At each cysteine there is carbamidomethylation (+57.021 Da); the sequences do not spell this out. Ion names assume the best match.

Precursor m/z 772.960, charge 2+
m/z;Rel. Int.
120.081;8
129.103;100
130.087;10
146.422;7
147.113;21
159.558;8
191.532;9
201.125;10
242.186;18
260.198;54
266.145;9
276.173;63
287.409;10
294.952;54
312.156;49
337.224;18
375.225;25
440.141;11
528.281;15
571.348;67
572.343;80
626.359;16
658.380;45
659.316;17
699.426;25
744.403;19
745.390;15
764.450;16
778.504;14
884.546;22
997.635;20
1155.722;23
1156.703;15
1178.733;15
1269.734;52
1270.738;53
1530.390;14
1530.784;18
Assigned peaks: [(129.103, "y1-H2O"), (571.348, "y5"), (276.173, "b2"), (260.198, "y2"), (1270.738, "y12 iso1"), (1269.734, "y12"), (312.156, "internal PVD"), (658.380, "y6"), (699.426, "y13^2+"), (375.225, "y3"), (884.546, "y8"), (147.113, "y1"), (997.635, "y9"), (242.186, "y2-H2O"), (764.450, "prec-NH3^2+"), (130.087, "y1-NH3"), (201.125, "internal LS"), (120.081, "imm(F)")]
Putative peptide: FKNGTLILSPVDIK (99%)
Modifications: none
Molecular formula: C72H121N17O20
Share of listed intensity explained: 63%
Protein match: 40S small subunit processome assembly factor 1 (FSAF1, Q8NDD1)
Location: 271-284
Species: Homo sapiens
Neutral mass: 1543.905 Da
Order taken from the database: N3-T5, P10-V11

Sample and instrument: The sample was prepared from Homo sapiens. Cleavage enzyme: trypsin. Tandem mass spectra were obtained by HCD.